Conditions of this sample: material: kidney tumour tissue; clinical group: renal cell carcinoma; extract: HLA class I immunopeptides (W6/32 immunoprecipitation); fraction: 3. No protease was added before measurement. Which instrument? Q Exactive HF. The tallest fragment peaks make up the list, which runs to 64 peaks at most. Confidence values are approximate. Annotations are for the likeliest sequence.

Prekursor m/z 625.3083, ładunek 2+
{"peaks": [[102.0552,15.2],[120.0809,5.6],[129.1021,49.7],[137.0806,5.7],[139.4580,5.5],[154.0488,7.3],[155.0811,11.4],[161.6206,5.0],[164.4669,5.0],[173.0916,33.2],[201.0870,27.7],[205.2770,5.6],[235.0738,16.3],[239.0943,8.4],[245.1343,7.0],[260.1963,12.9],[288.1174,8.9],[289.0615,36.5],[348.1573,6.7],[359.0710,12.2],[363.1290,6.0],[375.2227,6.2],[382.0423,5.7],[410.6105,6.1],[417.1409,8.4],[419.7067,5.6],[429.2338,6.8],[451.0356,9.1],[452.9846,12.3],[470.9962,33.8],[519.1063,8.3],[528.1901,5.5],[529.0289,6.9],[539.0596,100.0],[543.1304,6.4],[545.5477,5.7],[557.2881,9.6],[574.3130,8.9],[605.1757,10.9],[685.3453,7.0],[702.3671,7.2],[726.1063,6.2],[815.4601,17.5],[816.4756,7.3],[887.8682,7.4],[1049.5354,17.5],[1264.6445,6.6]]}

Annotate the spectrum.
260.1963 is y2 +KL, 375.2227 is y3 +D, 574.3130 is y5 +QA, 702.3671 is y6 +Q, 815.4601 is y7 +L, 1049.5354 is y9 +SM(ox), 201.0870 is b2 +AE, 288.1174 is b3 +S, 429.2338 is y4-NH3, 557.2881 is y5-NH3, 685.3453 is y6-NH3, 417.1409 is b4-H2O, 173.0916 is a2, 348.1573 is internal-SM(ox)L, 102.0552 is imm E

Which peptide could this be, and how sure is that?
AESM(ox)LQQADKL
Reliability: confident, 99%

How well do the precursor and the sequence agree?
We calculate m/z 625.3083, so the error is 0.0 ppm.

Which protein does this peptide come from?
Plastin-3 (PLS3, P13797), residues 337 to 347.

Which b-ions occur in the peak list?
b2 and b3.

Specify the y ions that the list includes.
y2, y3, y5, y6, y7 and y9.